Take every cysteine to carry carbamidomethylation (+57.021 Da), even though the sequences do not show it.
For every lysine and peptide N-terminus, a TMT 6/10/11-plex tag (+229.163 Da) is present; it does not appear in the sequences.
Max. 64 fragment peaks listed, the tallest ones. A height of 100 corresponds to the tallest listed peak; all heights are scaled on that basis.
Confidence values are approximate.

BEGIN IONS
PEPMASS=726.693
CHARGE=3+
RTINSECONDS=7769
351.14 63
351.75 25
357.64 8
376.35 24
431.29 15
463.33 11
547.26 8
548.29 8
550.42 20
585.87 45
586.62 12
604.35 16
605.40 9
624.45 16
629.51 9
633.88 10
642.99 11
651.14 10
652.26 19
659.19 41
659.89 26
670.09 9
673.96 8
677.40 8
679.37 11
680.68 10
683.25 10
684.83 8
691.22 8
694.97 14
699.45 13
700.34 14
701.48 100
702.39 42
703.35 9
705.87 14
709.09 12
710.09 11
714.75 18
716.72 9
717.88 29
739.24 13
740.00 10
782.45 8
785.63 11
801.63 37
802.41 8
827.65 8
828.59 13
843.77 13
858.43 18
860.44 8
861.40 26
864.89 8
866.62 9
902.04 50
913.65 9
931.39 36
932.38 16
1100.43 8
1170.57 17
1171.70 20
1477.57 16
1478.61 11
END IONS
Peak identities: y1 +K at 376.35 | y3 +PM at 604.35 | y4 +P at 701.48 | y4^2 at 351.14 | y5 +C at 861.40 | y5^2 at 431.29 | y9^2 at 624.45 | y10^2 +Y at 705.87 | b5 at 931.39 | b7^2 +PA at 550.42 | b8 +A at 1170.57 | b8^2 at 585.87 | b9^2 +F at 659.19 | b10 +C at 1477.57 | b10^2 at 739.24 | b13^2 +PPM at 902.04 | y4 iso1 at 702.39 | b5 iso1 at 932.38 | b10 iso1 at 1478.61
Peptide: FMEMYPAAFCPPMK - near certain, 99%
Modifications: only the fixed ones | Elemental formula: C95[13C]8H154N18[15N]2O23S4 | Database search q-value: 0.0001 | Precursor neutral mass: 2177.057 Da | Order not shown by the fragments: F1-M4, P6-A7, P12-M13

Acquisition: The biological source of the sample is Homo sapiens. Experimental condition: fraction: 5. Proteolysis was carried out with trypsin. Fragment spectra were generated by CID and measured on Orbitrap Fusion Lumos. The fragment scans are low resolution (about ±0.5 m/z).